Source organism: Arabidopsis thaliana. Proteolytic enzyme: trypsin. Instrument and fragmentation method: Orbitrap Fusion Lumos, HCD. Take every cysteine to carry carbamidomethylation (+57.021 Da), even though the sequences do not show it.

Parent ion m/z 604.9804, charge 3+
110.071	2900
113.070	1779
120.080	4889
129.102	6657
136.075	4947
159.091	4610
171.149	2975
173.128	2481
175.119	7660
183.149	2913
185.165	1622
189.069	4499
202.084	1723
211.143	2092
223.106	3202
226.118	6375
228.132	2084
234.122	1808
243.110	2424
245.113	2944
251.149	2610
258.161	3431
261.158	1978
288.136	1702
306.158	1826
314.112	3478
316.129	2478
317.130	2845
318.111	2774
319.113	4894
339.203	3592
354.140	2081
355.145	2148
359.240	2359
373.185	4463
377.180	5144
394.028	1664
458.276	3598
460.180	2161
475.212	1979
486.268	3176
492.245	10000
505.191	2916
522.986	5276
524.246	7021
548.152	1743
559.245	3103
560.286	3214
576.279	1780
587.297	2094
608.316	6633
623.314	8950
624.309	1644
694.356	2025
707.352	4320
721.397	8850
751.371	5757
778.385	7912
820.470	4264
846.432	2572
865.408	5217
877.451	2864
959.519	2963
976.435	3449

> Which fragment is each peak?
{"175.119": "y1 +R", "377.180": "y3 +SD", "524.246": "y4 +F", "623.314": "y5 +V", "694.356": "y6 +A", "751.371": "y7 +G", "865.408": "y8 +N", "608.316": "b6", "721.397": "b7 +L", "820.470": "b8 +V", "976.435": "y9-NH3", "587.297": "b12-NH3 2+", "173.128": "a2", "228.132": "internal GAV", "243.110": "internal NGA", "110.071": "immonium H", "120.080": "immonium F"}

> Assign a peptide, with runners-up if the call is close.
SLAHQALVQNGAVFSDR
Probability: 99%

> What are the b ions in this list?
b6, b7 and b8.

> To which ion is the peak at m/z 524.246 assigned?
m/z 524.246 is identified as y4, representing the last 4 residues (FSDR), charge 1+.

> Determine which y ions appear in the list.
y1, y3, y4, y5, y6, y7 and y8.